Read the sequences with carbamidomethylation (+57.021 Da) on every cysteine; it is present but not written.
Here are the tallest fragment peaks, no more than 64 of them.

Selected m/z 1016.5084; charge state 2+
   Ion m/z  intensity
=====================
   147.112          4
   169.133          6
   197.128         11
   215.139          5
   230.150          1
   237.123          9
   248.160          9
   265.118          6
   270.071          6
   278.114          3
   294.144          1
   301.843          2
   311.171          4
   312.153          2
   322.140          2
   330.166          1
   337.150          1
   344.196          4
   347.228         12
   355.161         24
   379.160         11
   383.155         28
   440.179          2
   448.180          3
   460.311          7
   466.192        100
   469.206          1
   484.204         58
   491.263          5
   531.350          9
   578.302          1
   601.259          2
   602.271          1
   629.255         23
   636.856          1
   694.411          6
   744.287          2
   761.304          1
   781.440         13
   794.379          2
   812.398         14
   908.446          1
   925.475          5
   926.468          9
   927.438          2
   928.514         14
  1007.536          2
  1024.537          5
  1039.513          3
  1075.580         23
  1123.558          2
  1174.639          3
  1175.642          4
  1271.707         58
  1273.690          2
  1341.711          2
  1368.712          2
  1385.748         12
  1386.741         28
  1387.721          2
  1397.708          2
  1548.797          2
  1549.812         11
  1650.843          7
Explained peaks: 147.112 [y1] | 248.160 [y2] | 347.228 [y3] | 460.311 [y4] | 531.350 [y5] | 694.411 [y6] | 781.440 [y7] | 928.514 [y8] | 1075.580 [y9] | 1174.639 [y10] | 1271.707 [y11] | 1385.748 [y12] | 1548.797 [y13] | 270.071 [b3] | 383.155 [b4] | 484.204 [b5] | 761.304 [b7] | 230.150 [y2-H2O] | 1368.712 [y12-NH3] | 466.192 [b5-H2O] | 629.255 [b6-H2O] | 744.287 [b7-NH3] | 355.161 [a4] | 169.133 [internal PV-CO] | 197.128 [internal PV] | 215.139 [internal IT] | 237.123 [internal TY-CO] | 265.118 [internal TY] | 278.114 [internal YN] | 311.171 [internal NPV] | 312.153 [internal DIT-H2O] | 322.140 [internal SYA] | 330.166 [internal DIT] | 344.196 [internal PVF] | 379.160 [internal TYN] | 469.206 [internal FSYA] | 491.263 [internal PVFF] | 1175.642 [y10 M+1]
Top candidate: GN[Ammonia-loss]DITYNPVFFSYAIVTK
Conf.: moderate, 70%
Neutral mass: 2031.002 Da

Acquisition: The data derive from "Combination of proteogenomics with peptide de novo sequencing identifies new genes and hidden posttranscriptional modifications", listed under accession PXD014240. The sample analysed here came from Sordaria macrospora. Sample conditions: strain: R19027 (wild type); genotype: wild type; genome: PRJNA391581; material: mycelium; time: 7 days; medium: BMM liquid medium; method: trypsin digestion, pH 8. Proteolytic enzyme: trypsin.